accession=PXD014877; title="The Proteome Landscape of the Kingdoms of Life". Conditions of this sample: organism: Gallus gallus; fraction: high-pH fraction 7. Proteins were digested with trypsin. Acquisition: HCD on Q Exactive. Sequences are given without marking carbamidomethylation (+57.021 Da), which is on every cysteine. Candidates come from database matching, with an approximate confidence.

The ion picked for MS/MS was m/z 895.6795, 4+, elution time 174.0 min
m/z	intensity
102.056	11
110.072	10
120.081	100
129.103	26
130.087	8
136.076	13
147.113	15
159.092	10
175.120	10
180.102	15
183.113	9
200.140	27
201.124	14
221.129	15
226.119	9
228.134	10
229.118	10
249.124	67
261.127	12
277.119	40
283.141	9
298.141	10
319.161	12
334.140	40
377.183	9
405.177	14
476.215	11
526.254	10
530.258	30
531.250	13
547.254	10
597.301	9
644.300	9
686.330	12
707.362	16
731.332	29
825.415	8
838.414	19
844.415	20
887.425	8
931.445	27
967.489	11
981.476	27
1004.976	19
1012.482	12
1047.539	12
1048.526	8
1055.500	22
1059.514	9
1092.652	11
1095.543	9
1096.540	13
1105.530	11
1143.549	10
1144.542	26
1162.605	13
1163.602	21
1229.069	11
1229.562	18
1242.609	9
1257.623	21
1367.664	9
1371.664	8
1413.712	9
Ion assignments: 147.113 [y_1+ +K], 319.161 [y_3+ +GD], 530.258 [y_5+ +PN], 644.300 [y_6+ +N], 731.332 [y_7+ +S], 844.415 [y_8+ +I], 981.476 [y_9+ +H], 1144.542 [y_10+ +Y], 1257.623 [y_11+ +L], 1413.712 [y_13+ +GV], 707.362 [y_13++], 838.414 [y_15++ +FD], 931.445 [y_17++ +AD], 1004.976 [y_18++ +F], 1055.500 [y_19++ +T], 1367.664 [y_25++], 277.119 [b_2+ +FE], 334.140 [b_3+ +G], 405.177 [b_4+ +A], 476.215 [b_5+ +A], 547.254 [b_6+ +A], 1143.549 [b_12+], 1242.609 [b_13+ +V], 1371.664 [b_14+ +E], 686.330 [b_14++], 129.103 [y_1-H2O+], 130.087 [y_1-NH3+], 249.124 [a_2+], 377.183 [a_4+], 183.113 [int. VT-H2O], 201.124 [int. VT], 229.118 [int. VE], 298.141 [int. PEA], 526.254 [int. PEAVE], 102.056 [immonium E], 110.072 [immonium H], 120.081 [immonium F], 136.076 [immonium Y]
Match: FEGAAAGNKPEAVEVTFADFDGVLYHISNPNGDK
Certainty: 0.99
PTMs: none
Molecular formula: C160H235N41O53
Calculated monoisotopic mass: 3578.6954 Da
Precursor error: -1.8 ppm
Explained intensity: 71%
Protein: Arp2/3 complex 34 kDa subunit (ARPC2, A0A8V0Z9S5)
Residues: 19-52
Species: Gallus gallus
Order not shown by the fragments: F1-E2, G7-K9, P10-A12, A18-D19, F20-D21, G22-V23, P30-N31, G32-D33